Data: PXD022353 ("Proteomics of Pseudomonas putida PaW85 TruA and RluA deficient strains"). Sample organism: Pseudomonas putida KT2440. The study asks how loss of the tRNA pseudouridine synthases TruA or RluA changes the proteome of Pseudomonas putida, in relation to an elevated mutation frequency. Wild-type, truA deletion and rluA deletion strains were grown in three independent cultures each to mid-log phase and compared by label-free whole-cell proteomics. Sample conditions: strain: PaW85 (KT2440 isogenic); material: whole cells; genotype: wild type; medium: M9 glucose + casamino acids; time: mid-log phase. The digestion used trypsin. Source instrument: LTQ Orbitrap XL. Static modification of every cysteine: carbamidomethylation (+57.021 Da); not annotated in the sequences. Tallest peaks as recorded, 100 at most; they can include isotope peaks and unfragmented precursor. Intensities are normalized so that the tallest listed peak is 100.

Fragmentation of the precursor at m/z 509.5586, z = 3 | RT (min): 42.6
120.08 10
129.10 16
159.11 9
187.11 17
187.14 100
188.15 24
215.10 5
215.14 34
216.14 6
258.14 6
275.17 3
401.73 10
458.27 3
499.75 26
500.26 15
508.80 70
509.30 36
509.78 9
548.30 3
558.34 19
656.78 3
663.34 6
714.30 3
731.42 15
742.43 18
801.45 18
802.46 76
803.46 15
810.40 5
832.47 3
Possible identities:
- VDSNDDAFDGEKSK	90%
Modifications: none; Monoisotopic mass: 1525.6532 Da; Precursor mass error: +0.5 ppm; Bond coverage: 5 of 13; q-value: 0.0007; Protein: Dual-action ribosomal maturation protein DarP (darP, Q88PA9); Protein's organism: Pseudomonas putida; Stretches of unproven order: S3-A7, G10-K14
What each peak is: 120.08 [immonium F] | 129.10 [y(1)-H2O] | 187.11 [a(2)] | 215.10 [b(2)] | 548.30 [y(5)] | 656.78 [y(12)++] | 663.34 [y(6)] | 714.30 [y(13)++] | 810.40 [y(7)]